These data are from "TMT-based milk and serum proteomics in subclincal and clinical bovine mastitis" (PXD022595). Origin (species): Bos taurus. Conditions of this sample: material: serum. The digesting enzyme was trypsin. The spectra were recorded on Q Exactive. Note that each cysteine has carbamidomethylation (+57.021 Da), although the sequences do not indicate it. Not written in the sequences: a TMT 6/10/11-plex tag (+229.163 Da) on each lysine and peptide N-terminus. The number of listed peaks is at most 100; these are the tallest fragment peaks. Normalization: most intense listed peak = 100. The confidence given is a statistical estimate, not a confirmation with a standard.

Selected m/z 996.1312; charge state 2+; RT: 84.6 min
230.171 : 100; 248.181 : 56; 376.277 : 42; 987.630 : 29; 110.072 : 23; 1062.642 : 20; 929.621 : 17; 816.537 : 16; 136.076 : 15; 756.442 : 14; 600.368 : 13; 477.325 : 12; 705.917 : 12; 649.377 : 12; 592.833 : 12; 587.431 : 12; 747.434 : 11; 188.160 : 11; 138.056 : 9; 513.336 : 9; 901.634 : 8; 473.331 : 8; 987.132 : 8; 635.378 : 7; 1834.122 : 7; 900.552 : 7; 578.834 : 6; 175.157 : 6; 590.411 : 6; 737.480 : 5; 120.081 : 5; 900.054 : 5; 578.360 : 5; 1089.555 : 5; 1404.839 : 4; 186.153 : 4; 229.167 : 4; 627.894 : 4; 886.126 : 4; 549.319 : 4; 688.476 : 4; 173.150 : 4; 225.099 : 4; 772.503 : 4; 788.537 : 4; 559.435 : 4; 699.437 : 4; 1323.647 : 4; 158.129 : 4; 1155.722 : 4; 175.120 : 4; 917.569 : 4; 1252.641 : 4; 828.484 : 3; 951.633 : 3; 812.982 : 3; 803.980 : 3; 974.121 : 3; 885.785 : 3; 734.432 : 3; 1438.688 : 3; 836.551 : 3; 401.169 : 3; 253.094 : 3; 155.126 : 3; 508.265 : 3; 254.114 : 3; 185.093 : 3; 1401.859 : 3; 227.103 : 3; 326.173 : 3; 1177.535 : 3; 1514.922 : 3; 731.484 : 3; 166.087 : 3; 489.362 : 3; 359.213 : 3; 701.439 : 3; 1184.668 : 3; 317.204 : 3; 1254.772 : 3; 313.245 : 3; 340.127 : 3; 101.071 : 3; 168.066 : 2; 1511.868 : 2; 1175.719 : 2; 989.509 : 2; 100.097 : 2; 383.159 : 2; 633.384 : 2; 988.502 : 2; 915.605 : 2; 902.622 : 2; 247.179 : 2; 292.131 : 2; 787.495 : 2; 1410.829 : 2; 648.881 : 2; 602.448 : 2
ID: KTQIPEVFLTK
Confidence: 99%
Molecular formula: C85[13C]12H162N17[15N]3O23; Monoisotopic mass: 1990.2435 Da; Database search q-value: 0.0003; Source protein: Vitamin D-binding protein (GC, Q3MHN5); Protein's organism: Bos taurus
Marked peaks: 101.071: Imm-Q; 120.081: Imm-F; 230.171: intact tag; 326.173: internal PEV; 376.277: y1; 477.325: y2; 559.435: a1; 578.360: b6^2+; 587.431: b1; 590.411: y3; 627.894: b7^2+; 688.476: b2; 701.439: b8^2+; 737.480: y4; 788.537: a3; 816.537: b3; 836.551: y5; 929.621: b4; 987.132: precursor-H2O^2+; 987.630: precursor-NH3^2+; 1062.642: y7; 1155.722: b6; 1175.719: y8; 1254.772: b7; 1401.859: b8; 1404.839: y10; 1514.922: b9